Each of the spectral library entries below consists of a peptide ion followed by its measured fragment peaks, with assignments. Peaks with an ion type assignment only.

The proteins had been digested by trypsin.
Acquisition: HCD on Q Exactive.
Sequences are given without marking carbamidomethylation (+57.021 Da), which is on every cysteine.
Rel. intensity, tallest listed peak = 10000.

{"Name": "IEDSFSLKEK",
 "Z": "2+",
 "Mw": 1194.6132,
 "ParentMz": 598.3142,
 "mz": [129.102, 147.113, 130.087, 120.081, 215.139, 258.145, 276.156, 243.134, 404.251, 953.499, 604.366],
 "height": [10000, 4968, 2921, 2794, 2454, 1456, 829, 805, 762, 607, 534],
 "assignment": ["y1-H2O", "y1", "y1-NH3", "imm F", "a2", "y2-H2O", "y2", "b2", "y3", "y8", "y5"]}
How sure: 99%

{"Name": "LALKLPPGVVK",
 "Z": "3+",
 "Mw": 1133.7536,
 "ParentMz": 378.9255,
 "mz": [129.102, 596.377, 157.134, 254.150, 499.324, 147.113, 246.181, 185.129, 351.203, 130.086, 402.272, 426.308, 539.392, 450.272, 709.461, 408.298, 521.383, 355.270, 298.692, 228.170, 339.240, 298.213, 252.134],
 "height": [10000, 5303, 3086, 2861, 2468, 2007, 1580, 1555, 1371, 1252, 1091, 1080, 872, 833, 791, 694, 545, 531, 416, 309, 309, 278, 239],
 "assignment": ["y1-H2O", "y6", "a2", "int PGV", "y5", "y1", "y2", "b2", "int PPGV", "y1-NH3", "y4", "b4", "b5", "int PPGVV", "y7", "b4-H2O", "b5-H2O", "int LKL", "y6^2+", "y2-H2O", "int KLP", "b3", "int PPG"]}
How sure: 99%

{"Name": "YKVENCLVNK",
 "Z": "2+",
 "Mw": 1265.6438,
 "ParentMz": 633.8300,
 "mz": [129.102, 147.113, 136.076, 130.086, 261.157, 244.130, 975.499, 292.165, 360.225, 391.235, 747.383, 876.427, 730.357],
 "height": [10000, 2776, 2576, 1541, 1072, 682, 652, 643, 539, 426, 424, 390, 361],
 "assignment": ["y1-H2O", "y1", "imm Y", "y1-NH3", "y2", "y2-NH3", "y8", "b2", "y3", "b3", "y6", "y7", "y6-NH3"]}
How sure: 99%

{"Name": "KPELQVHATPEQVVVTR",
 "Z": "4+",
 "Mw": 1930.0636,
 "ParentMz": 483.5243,
 "mz": [474.304, 375.235, 175.119, 502.780, 573.373, 227.103, 276.167, 259.140, 416.738, 355.161, 452.256, 171.149, 695.408, 199.108, 1004.551, 494.273, 493.773, 199.144, 615.828, 226.155, 158.093, 832.462, 903.505, 183.113, 201.124, 986.543, 209.104, 358.211, 468.242, 607.324, 173.129, 567.312, 684.407, 987.534, 596.337, 606.826, 337.189, 408.227],
 "height": [10000, 7852, 4607, 4587, 3306, 2954, 2732, 2686, 2549, 2520, 2382, 1996, 1820, 1738, 1462, 1433, 1423, 1323, 1299, 1119, 1010, 899, 845, 689, 679, 610, 580, 570, 448, 342, 338, 337, 337, 296, 281, 272, 271, 269],
 "assignment": ["y4", "y3", "y1", "b9^2+", "y5", "int PE", "y2", "y2-NH3", "b7^2+", "int PEQ", "b8^2+", "int VV-CO", "b6", "int TP", "b9", "b9-H2O^2+ 13C", "b9-H2O^2+", "int VV", "b11^2+", "b2", "y1-NH3", "b7", "b8", "int VT-H2O", "int VT", "b9-H2O", "int HA", "y3-NH3", "int PELQ", "b11-H2O^2+ 13C", "int VT-CO", "int PELQV", "y6-NH3", "b9-NH3", "b5", "b11-H2O^2+", "b3-H2O", "b7-NH3^2+"]}
How sure: 99%

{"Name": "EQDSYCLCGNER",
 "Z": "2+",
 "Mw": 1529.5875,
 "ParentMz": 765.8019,
 "mz": [635.257, 908.372, 136.076, 748.341, 240.098, 1273.494, 475.226, 1071.435, 175.119, 1158.466, 244.093, 442.157, 175.072, 618.227, 133.043, 246.128, 258.109, 1256.468, 241.081, 324.102, 274.120, 203.067, 304.162, 891.344, 158.093, 401.178, 731.316, 418.204],
 "height": [10000, 9912, 9014, 8359, 8306, 6372, 6211, 5542, 5449, 4224, 2710, 2205, 1954, 1711, 1516, 1475, 1469, 1322, 1229, 1147, 1117, 1091, 1002, 1001, 1000, 828, 809, 762],
 "assignment": ["y5", "y7", "imm Y", "y6", "b2-H2O", "y10", "y4", "y8", "y1", "y9", "int QD", "b4-H2O", "int DS-CO", "y5-NH3", "imm C(cam)", "int CL-CO", "b2", "y10-NH3", "b2-NH3", "int YC", "int CL", "int DS", "y2", "y7-NH3", "y1-NH3", "y3-NH3", "y6-NH3", "y3"]}
How sure: 99%